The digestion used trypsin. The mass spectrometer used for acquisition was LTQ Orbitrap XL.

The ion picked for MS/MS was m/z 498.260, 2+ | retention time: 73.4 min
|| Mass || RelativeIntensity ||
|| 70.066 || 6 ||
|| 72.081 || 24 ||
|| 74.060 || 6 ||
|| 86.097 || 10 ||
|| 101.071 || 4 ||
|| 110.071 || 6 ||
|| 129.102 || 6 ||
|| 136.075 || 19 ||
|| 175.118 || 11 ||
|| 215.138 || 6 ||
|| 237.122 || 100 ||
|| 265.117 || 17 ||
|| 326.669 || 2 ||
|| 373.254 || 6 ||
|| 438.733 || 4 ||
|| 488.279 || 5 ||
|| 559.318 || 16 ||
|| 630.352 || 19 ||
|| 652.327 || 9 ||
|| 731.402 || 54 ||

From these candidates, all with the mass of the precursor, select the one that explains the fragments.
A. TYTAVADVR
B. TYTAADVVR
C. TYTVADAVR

B
Count the b and y ions that match: 5 for A, 7 for B and 4 for C.

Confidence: firm
Peak annotations:
m/z 237.122: a2
m/z 731.402: y7
m/z 72.081: Imm-V
m/z 136.075: Imm-Y
m/z 630.352: y6
m/z 265.117: b2
m/z 559.318: y5
m/z 175.118: y1
m/z 373.254: y3
m/z 74.060: a1
m/z 488.279: y4
m/z 438.733: y8-H2O++